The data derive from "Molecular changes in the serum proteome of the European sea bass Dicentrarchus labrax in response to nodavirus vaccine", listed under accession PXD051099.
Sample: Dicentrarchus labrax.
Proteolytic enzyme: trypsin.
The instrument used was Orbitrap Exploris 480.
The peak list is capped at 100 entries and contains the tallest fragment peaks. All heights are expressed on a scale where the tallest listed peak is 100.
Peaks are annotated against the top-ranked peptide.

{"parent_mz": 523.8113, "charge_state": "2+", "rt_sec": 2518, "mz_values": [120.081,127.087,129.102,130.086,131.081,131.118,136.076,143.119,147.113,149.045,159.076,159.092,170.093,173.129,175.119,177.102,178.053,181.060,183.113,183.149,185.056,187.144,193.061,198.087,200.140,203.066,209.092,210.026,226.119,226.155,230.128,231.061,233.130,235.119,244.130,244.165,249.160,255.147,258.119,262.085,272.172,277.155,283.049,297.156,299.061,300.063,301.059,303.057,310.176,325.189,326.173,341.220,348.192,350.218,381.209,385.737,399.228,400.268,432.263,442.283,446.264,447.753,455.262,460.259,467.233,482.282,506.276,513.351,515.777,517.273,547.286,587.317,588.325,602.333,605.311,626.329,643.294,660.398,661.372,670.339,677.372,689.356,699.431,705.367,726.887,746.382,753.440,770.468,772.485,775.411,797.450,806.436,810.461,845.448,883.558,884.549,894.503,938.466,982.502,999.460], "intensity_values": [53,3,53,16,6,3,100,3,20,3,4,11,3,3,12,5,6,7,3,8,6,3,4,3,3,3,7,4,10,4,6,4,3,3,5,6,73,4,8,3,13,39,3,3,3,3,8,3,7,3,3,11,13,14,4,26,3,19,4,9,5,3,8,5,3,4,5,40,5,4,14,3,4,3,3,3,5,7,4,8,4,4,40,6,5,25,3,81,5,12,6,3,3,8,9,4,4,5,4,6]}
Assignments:
- 136.08: imm(Y)
- 159.09: imm(W)
- 175.12: y1
- 226.16: internal-KP
- 249.16: a2
- 255.15: y2-NH3
- 272.17: y2
- 277.16: b2
- 348.19: b3
- 350.22: y5++
- 385.74: y6++
- 400.27: y3
- 442.28: y7++
- 513.35: y4
- 699.43: y5
- 753.44: y6-NH3
- 770.47: y6
- 883.56: y7
Putative peptide: YLAWIKPR (prob. 99%)
Theoretical neutral mass: 1045.6073 Da
Intensity explained: 49%
Cleavages seen: 7 of 7
From protein: Protein Z, vitamin K-dependent plasma glycoprotein b (A0A8C4HB33)
Residues: 542-549
Protein's organism: Dicentrarchus labrax